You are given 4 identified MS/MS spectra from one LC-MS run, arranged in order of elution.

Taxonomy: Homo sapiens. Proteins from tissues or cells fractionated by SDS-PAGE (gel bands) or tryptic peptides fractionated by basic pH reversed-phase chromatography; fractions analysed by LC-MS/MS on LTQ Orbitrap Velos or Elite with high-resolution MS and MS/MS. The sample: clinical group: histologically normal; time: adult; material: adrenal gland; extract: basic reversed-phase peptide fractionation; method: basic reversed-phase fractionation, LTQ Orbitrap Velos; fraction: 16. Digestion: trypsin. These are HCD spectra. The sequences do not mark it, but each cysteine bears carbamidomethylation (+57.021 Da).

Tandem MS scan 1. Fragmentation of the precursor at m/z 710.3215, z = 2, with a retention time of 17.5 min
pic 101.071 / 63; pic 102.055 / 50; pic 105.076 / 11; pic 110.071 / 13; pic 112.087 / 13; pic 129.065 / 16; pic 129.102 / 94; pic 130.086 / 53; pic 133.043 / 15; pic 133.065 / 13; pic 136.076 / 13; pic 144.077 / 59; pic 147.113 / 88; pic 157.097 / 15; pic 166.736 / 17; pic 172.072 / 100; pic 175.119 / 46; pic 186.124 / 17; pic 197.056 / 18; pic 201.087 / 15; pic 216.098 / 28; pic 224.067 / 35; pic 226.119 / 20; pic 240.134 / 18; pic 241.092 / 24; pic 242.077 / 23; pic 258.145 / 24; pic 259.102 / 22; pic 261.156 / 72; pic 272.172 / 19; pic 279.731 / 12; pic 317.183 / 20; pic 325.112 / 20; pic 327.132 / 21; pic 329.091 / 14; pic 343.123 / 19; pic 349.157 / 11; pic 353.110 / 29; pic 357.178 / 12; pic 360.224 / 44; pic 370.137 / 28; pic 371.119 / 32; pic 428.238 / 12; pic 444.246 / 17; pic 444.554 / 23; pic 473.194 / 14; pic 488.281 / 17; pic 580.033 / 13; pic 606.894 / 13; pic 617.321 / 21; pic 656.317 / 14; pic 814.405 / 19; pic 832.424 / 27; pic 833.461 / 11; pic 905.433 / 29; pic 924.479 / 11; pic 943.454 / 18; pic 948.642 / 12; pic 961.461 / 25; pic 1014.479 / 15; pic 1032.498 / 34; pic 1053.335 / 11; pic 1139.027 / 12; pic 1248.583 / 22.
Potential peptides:
1. (+43.01)-QSEAENTEQVNK (firm, 99%)
Elemental formula: C55H90N18O26; Cleavages seen: 10 of 11; Organism: Homo sapiens; Stretches of unproven order: N6-T7
Interpreted peaks:
- 101.071: imm Q
- 102.055: imm E
- 129.102: y1-18
- 130.086: y1-17
- 144.077: a1
- 147.113: y1
- 172.072: b1
- 201.087: int. EA
- 216.098: int. NT
- 241.092: b2-18
- 242.077: b2-17
- 259.102: b2
- 261.156: y2
- 357.178: int. EQV
- 360.224: y3
- 370.137: b3-18
- 371.119: b3-17
- 488.281: y4
- 617.321: y5
- 814.405: y7-18
- 832.424: y7
- 943.454: y8-18
- 961.461: y8
- 1014.479: y9-18
- 1032.498: y9
- 1248.583: y11

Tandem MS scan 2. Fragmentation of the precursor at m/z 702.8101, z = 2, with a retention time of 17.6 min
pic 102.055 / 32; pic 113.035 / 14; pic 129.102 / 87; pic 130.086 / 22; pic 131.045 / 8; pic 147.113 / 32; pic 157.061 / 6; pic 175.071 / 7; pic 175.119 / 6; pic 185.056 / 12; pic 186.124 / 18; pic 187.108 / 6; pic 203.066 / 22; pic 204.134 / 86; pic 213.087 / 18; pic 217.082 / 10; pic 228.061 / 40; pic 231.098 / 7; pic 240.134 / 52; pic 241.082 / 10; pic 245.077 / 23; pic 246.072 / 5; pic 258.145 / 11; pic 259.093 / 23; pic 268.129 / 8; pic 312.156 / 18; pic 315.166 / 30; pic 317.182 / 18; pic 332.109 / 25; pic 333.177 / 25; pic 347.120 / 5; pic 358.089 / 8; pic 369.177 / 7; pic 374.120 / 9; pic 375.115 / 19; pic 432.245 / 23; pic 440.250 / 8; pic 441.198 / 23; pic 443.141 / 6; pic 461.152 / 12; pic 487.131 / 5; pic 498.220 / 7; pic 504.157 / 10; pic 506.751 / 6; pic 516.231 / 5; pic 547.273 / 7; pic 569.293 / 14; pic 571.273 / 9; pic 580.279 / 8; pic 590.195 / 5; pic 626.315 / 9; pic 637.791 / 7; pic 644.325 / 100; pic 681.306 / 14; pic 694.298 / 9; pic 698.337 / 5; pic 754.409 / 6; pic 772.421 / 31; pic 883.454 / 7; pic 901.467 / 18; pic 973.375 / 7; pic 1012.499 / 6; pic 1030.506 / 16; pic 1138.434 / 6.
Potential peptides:
1. (+43.01)-SDEEEKPDVEGK (firm, 99%)
Elemental formula: C56H89N15O27; Cleavages seen: 11 of 11; Organism: Homo sapiens; Stretches of unproven order: none
Interpreted peaks:
- 102.055: imm E
- 129.102: y1-18
- 130.086: y1-17
- 131.045: b1
- 147.113: y1
- 186.124: y2-18
- 187.108: y2-17
- 204.134: y2
- 213.087: int. PD
- 217.082: int. DE-28
- 228.061: b2-18
- 231.098: int. EE-28
- 240.134: int. EK-18
- 241.082: int. EE-18
- 245.077: int. DE
- 246.072: b2
- 258.145: int. EK
- 259.093: int. EE
- 312.156: int. PDV
- 315.166: y3-18
- 333.177: y3
- 347.120: a3
- 374.120: int. DEE
- 375.115: b3
- 432.245: y4
- 440.250: int. KPDV
- 441.198: int. PDVE
- 498.220: int. PDVEG
- 504.157: b4
- 506.751: y9-18^2
- 516.231: int. EEEK
- 547.273: y5
- 571.273: y10-18^2
- 580.279: y10^2
- 626.315: y6-18
- 637.791: y11^2
- 644.325: y6
- 694.298: prec-17^2
- 754.409: y7-18
- 772.421: y7
- 883.454: y8-18
- 901.467: y8
- 973.375: b8
- 1012.499: y9-18
- 1030.506: y9

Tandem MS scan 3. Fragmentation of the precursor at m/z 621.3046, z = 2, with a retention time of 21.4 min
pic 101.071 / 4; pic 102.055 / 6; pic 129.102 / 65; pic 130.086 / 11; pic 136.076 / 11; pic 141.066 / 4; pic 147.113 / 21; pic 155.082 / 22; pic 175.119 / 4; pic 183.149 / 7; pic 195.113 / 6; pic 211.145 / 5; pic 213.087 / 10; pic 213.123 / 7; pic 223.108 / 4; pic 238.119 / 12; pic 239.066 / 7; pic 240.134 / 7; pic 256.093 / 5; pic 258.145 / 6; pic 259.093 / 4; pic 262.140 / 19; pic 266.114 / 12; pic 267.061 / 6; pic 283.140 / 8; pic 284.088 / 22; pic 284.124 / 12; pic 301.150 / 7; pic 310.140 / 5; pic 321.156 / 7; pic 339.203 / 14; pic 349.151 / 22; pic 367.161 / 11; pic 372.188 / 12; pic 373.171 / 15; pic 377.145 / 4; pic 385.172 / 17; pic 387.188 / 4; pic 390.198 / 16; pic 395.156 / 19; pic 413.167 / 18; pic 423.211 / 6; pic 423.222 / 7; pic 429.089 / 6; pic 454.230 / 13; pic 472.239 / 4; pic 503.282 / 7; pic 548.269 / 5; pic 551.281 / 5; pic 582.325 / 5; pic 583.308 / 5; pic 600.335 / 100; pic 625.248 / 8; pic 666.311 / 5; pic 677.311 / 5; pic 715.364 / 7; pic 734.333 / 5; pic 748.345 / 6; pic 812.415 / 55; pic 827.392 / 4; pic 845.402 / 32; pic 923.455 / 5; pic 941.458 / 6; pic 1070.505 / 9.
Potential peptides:
1. (+43.01)-KEEPDPLQDK (firm, 99%)
Elemental formula: C52H84N14O21; Cleavages seen: 9 of 9; Organism: Homo sapiens; Stretches of unproven order: none
Interpreted peaks:
- 101.071: imm Q
- 102.055: imm E
- 129.102: y1-18
- 130.086: y1-17
- 147.113: y1
- 183.149: int. PL-28
- 211.145: int. PL
- 213.087: int. PD
- 259.093: int. EE
- 262.140: y2
- 283.140: b2-18
- 284.124: b2-17
- 301.150: b2
- 310.140: int. PDP
- 339.203: int. PLQ
- 372.188: y3-18
- 373.171: y3-17
- 390.198: y3
- 413.167: b3-17
- 423.222: int. PDPL
- 454.230: int. DPLQ
- 503.282: y4
- 551.281: int. PDPLQ
- 582.325: y5-18
- 583.308: y5-17
- 600.335: y5
- 625.248: b5-17
- 666.311: int. PDPLQD
- 715.364: y6
- 812.415: y7
- 923.455: y8-18
- 941.458: y8
- 1070.505: y9

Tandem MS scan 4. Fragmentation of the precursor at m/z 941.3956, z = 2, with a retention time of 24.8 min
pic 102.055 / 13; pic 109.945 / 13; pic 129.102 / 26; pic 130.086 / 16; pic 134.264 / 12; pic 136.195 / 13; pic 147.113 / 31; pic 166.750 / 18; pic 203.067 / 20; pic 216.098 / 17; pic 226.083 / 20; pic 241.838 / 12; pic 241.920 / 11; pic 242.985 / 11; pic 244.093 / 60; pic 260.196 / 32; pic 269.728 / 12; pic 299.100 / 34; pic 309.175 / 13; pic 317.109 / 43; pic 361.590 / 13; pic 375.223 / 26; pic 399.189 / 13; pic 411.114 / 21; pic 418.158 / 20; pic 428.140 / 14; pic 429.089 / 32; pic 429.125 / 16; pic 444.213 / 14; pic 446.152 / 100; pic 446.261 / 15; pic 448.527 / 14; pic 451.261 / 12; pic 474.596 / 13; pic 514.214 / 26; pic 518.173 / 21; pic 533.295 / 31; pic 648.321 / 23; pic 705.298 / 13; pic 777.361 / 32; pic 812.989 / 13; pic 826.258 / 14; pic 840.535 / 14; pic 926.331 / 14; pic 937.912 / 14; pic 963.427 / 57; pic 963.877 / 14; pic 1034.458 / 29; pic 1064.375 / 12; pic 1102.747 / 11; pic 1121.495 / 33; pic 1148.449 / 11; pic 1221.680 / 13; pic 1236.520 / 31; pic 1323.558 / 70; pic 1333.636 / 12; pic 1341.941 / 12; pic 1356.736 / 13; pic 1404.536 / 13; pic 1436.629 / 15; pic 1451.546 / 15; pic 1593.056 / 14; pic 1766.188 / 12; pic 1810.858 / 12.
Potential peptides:
1. DSNELSDSAGEEDSADLK (firm, 99%)
Elemental formula: C73H116N20O38; Cleavages seen: 15 of 17; Organism: Homo sapiens; Stretches of unproven order: D1-S2, G10-E11
Interpreted peaks:
- 102.055: imm E
- 129.102: y1-18
- 130.086: y1-17
- 147.113: y1
- 203.067: b2
- 216.098: int. SAG
- 226.083: int. NE-18
- 244.093: int. NE
- 260.196: y2
- 299.100: b3-18
- 317.109: b3
- 375.223: y3
- 418.158: a4
- 428.140: b4-18
- 429.125: b4-17
- 446.152: b4
- 446.261: y4
- 533.295: y5
- 648.321: y6
- 777.361: y7
- 963.427: y9
- 1034.458: y10
- 1121.495: y11
- 1236.520: y12
- 1323.558: y13
- 1436.629: y14